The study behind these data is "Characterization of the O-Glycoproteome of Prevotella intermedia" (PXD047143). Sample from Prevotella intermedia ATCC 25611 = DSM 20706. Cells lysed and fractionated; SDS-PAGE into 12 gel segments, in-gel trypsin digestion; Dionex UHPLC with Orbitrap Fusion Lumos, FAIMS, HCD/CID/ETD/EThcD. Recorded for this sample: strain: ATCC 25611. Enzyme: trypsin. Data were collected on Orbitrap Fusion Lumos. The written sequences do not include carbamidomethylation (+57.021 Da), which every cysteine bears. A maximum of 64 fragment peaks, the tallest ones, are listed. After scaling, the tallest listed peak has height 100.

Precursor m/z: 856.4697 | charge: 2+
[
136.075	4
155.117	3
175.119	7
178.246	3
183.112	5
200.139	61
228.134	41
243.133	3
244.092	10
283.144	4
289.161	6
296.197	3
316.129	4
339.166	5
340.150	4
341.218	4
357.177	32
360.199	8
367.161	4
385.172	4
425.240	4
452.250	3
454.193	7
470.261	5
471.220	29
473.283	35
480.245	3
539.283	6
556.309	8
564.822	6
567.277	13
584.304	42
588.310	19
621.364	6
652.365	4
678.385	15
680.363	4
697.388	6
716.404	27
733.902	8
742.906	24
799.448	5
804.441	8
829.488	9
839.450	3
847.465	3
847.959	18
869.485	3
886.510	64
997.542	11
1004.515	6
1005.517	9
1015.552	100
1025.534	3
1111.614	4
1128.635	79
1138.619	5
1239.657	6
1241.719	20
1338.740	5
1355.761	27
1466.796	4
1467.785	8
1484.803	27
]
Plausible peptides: {"NIENLIEGIKDLANR": "very high"}
Formula: C73H126N22O25 | Theoretical neutral mass: 1710.9264 Da | Matched intensity: 90%
Fragment matches:
y1: 175.119
y2: 289.161
y3: 360.199
y4: 473.283
y5: 588.310
y6: 716.404
y7: 829.488
y8: 886.510
y9: 1015.552
y10: 1128.635
y10²⁺: 564.822
y11: 1241.719
y11²⁺: 621.364
y12: 1355.761
y12²⁺: 678.385
y13: 1484.803
y13²⁺: 742.906
y14²⁺: 799.448
b2: 228.134
b3: 357.177
b4: 471.220
b5: 584.304
b6: 697.388
b11: 1239.657
y8-NH3: 869.485
y9-H2O: 997.542
y10-NH3: 1111.614
y10-NH3²⁺: 556.309
y12-NH3: 1338.740
y13-H2O: 1466.796
y13-NH3: 1467.785
y13-H2O²⁺: 733.902
b3-H2O: 339.166
b3-NH3: 340.150
b4-NH3: 454.193
b5-NH3: 567.277
b6-NH3: 680.363
a2: 200.139
parent-H2O²⁺: 847.465
parent-NH3²⁺: 847.959
internal IE: 243.133
internal EN: 244.092
internal NLI: 341.218
internal IENL: 470.261